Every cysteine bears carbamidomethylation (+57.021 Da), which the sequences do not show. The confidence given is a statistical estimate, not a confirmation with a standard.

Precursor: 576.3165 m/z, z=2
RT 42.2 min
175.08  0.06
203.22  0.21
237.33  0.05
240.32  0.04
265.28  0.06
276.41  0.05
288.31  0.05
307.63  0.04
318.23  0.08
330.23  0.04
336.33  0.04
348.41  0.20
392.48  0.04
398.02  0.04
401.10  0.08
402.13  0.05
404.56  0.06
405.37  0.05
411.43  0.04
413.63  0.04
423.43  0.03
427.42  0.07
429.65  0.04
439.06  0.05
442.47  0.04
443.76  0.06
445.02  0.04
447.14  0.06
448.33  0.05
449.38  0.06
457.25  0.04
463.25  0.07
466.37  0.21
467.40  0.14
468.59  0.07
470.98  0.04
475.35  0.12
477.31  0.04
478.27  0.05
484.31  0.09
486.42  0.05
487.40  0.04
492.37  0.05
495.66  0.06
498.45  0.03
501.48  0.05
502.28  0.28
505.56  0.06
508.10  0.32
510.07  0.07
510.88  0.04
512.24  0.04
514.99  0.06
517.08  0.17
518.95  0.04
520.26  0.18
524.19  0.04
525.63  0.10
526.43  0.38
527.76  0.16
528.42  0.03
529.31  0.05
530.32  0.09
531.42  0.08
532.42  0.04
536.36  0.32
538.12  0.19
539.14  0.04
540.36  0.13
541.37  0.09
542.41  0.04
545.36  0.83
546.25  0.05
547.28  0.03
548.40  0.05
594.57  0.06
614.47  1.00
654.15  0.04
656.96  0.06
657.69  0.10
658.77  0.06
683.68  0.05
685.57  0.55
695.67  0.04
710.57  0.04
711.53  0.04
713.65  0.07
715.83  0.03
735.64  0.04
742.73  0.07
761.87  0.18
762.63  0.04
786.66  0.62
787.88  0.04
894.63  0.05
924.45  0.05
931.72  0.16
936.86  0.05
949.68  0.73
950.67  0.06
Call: TTYTAPASVLK (0.99)
Molecular formula: C52H86N12O17; Monoisotopic mass: 1150.6234 Da; Precursor mass error: -4.3 ppm; Cleavages seen: 4 of 10; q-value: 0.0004; Precursor neutral mass: 1150.618 Da; Order taken from the database: P6-K11
Annotation:
mz,ion
203.22,b2
348.41,b3-H2O
449.38,b4-H2O
466.37,y9-H2O++
475.35,y9++
520.26,b5-H2O
538.12,b5
539.14,b5 isotope
614.47,y6
685.57,y7
786.66,y8
931.72,y9-H2O
949.68,y9
950.67,y9 isotope

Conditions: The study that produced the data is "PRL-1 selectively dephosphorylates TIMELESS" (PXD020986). The specimen is from Drosophila melanogaster. Experimental condition: strain: S2; material: cells, immunoprecipitated gel band. Digestion enzyme: trypsin. Fragmentation: CID; instrument: LTQ Orbitrap Elite. Expect fragment mass errors of up to 0.5 m/z.